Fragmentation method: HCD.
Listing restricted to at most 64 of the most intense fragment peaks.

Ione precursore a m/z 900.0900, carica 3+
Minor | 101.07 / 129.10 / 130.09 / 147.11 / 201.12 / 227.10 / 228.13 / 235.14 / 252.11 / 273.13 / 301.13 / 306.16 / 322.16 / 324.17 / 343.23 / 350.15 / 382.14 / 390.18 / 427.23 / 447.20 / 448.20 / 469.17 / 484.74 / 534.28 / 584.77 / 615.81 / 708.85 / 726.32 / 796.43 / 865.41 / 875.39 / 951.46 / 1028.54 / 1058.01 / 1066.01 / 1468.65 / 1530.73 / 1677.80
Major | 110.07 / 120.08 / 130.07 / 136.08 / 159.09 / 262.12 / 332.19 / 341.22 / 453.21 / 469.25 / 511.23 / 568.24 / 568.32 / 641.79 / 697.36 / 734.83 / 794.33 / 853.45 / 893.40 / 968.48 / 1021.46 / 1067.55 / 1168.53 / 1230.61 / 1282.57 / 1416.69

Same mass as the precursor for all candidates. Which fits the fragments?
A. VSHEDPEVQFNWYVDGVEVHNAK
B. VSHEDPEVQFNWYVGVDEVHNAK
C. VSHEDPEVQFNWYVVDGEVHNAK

Answer: A (VSHEDPEVQFNWYVDGVEVHNAK). Totals of matched b and y ions: 33 for A, 30 for B and 30 for C.

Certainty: 0.99
Assigned peaks:
mz,ion
101.07,imm Q
110.07,imm H
120.08,imm F
129.10,y1-18
130.09,y1-17
136.08,imm Y
147.11,y1
159.09,imm W
201.12,y2-17
227.10,internal PE
228.13,internal VQ
252.11,internal HN
262.12,internal FN
273.13,internal NW-28
301.13,internal NW
306.16,b3-18
322.16,internal WY-28
324.17,b3
332.19,y3
350.15,internal WY
382.14,internal HED
390.18,internal QFN
427.23,y8^2
447.20,b8^2
448.20,internal FNW
453.21,b4
469.17,internal SHED
469.25,y4
484.74,y9^2
511.23,b9^2
534.28,y10^2
568.24,b5
568.32,y5
584.77,b10^2
615.81,y11^2
641.79,b11^2
697.36,y6
708.85,y12^2
726.32,b12-17^2
734.83,b12^2
794.33,b7
796.43,y7
853.45,y8
865.41,a8
875.39,b8-18
893.40,b8
951.46,y9-17
968.48,y9
1021.46,b9
1066.01,y18^2
1067.55,y10
1168.53,b10
1230.61,y11
1282.57,b11
1416.69,y12
1468.65,b12
1530.73,y13
1677.80,y14